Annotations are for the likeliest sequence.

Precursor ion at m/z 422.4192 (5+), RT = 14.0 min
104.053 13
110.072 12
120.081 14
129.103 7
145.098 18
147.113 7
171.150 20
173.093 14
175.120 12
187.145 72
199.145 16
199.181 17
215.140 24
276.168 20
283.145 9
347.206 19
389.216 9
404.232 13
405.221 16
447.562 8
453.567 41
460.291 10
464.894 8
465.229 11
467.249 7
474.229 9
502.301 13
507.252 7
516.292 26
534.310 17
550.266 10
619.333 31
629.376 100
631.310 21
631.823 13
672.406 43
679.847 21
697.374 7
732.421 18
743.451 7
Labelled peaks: y1 +R 175.120, y2 +T 276.168, y3 +A 347.206, y4 +L 460.291, b11(3+) 474.229, b12(3+) +V 507.252, b13(3+) +E 550.266, y7-18(2+) 404.232, Imm-M 104.053, Imm-H 110.072
Leading candidate: M(ox)RELDHKLDEHVELATR
Conf.: fairly high
Close rivals: none found
Cleavages seen: 6 of 16; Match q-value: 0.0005; Source protein: Phosphoenolpyruvate synthase (DVU_1833, Q72B07); Position in protein: 713-729; Protein's organism: Nitratidesulfovibrio vulgaris; Precursor neutral mass: 2107.060 Da; Order taken from the database: M1-H11

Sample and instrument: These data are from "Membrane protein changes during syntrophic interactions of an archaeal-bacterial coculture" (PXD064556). Species in the dataset: Nitratidesulfovibrio vulgaris str. Hildenborough and Methanococcus maripaludis S2. Sample details: material: whole cells; medium: CCMA medium, anaerobic, 37 °C; time: stationary phase. Peptides were produced with trypsin as the protease. Fragment spectra were generated by HCD and measured on Orbitrap Exploris 480.